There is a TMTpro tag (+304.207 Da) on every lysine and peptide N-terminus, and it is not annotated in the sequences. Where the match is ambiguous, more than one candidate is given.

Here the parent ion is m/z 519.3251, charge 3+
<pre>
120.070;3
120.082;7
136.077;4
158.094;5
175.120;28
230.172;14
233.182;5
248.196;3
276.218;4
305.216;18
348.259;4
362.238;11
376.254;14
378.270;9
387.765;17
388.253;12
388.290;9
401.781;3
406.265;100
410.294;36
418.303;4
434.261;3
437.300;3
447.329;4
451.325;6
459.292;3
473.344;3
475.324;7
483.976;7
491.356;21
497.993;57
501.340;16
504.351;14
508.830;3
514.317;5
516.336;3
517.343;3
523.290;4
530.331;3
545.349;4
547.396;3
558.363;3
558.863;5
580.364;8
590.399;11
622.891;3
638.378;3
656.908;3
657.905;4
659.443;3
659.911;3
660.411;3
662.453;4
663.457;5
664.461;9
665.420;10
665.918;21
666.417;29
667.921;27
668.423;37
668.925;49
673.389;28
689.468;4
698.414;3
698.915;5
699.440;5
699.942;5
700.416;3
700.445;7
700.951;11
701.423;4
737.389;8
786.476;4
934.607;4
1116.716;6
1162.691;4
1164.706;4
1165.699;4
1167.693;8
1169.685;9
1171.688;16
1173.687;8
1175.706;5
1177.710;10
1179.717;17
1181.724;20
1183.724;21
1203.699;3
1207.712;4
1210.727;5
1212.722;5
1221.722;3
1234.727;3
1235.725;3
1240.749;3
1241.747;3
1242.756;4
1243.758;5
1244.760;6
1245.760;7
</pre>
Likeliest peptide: AM(ox)VDIVKR 0.90
Mods: oxidation on M2; Theoretical neutral mass: 1554.9413 Da; Mass error: +7.8 ppm; Explained intensity: 25%; Bond coverage: 5 of 7; Source protein: Metabotropic glutamate receptor 5 (Grm5, Q3UVX5); Residues: 200-207; Neutral mass: 1554.953 Da
Explained peaks: {"y1-NH3": 158.094, "y1": 175.120, "intact tag": 305.216, "a1": 348.259, "b1": 376.254, "y4-NH3²⁺": 401.781, "y4²⁺": 410.294, "y5-NH3²⁺": 459.292, "p-CH4SO³⁺": 497.993, "y6-NH3²⁺": 508.830, "y6²⁺": 517.343, "b2": 523.290, "b3-CH4SO": 558.363, "y2-NH3": 590.399, "b4-CH4SO": 673.389, "y3-NH3": 689.468, "b4": 737.389, "b5-CH4SO": 786.476, "y5": 934.607, "y7-CH4SO": 1116.716}

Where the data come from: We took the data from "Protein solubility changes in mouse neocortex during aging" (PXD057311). Taxon: Mus musculus. Experimental condition: run type: fraction series; material: neocortex; fraction: basic pH fraction 20. Protease: trypsin. Measured on Orbitrap Exploris 480 (HCD).